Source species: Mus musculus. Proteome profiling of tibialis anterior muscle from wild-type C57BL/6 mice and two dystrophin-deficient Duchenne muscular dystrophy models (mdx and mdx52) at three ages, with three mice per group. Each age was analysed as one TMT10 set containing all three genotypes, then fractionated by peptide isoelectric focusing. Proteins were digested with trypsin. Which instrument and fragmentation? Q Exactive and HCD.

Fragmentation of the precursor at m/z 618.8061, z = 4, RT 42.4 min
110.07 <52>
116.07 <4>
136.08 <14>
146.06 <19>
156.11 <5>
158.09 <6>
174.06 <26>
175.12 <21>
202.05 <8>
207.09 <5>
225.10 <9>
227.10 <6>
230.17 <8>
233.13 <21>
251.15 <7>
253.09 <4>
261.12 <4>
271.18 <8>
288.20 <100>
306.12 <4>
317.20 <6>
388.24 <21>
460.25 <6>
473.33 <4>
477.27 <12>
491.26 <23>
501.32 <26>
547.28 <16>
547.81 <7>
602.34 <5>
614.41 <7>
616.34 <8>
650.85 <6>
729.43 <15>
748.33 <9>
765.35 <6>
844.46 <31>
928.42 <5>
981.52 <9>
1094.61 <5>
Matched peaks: 175.12 y1, 288.20 y2, 460.25 y4, 547.28 y5, 765.35 y6, 928.42 y7, 317.20 b1, 388.24 b2, 501.32 b3, 614.41 b4, 729.43 b5, 844.46 b6, 981.52 b7, 491.26 b7(2+), 1094.61 b8, 547.81 b8(2+), 616.34 b9(2+), 158.09 y1-17, 271.18 y2-17, 748.33 y6-17, 650.85 b10-18(2+), 473.33 a3, 207.09 int HS-18, 225.10 int HS, 227.10 int EP, 233.13 int PY-28, 251.15 int HL, 253.09 int DH, 261.12 int PY, 110.07 imm(H), 136.08 imm(Y), 230.17 cleaved tag
Leading candidate: [TMT6plex]-SALLDDHLHSEPYW[Dioxidation]SGDLR (0.90)
Calculated mass: 2471.1920 Da
Precursor mass error: +1.3 ppm
Cleavages seen: 15 of 18
Order not shown by the fragments: S10-P12, G16-D17